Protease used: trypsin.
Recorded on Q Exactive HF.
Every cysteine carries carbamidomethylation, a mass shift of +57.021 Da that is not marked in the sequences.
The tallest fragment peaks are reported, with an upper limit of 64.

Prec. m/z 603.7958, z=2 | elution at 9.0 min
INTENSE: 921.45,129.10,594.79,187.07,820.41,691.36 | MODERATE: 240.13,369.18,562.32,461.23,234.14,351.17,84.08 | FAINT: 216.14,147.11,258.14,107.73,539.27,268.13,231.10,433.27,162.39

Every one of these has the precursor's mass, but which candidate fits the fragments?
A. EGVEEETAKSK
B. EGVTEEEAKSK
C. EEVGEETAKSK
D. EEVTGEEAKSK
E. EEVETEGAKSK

Chosen: B (EGVTEEEAKSK).

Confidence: very high, 99%
Marked peaks: imm(K-17) 84.08, y_1-18 129.10, y_1 147.11, b_2 187.07, y_2-18 216.14, y_2 234.14, a_3 258.14, b_3-18 268.13, b_4-18 369.18, y_4 433.27, y_8^2+ 461.23, y_10^2+ 539.27, y_5 562.32, parent-18^2+ 594.79, y_6 691.36, y_7 820.41, y_8 921.45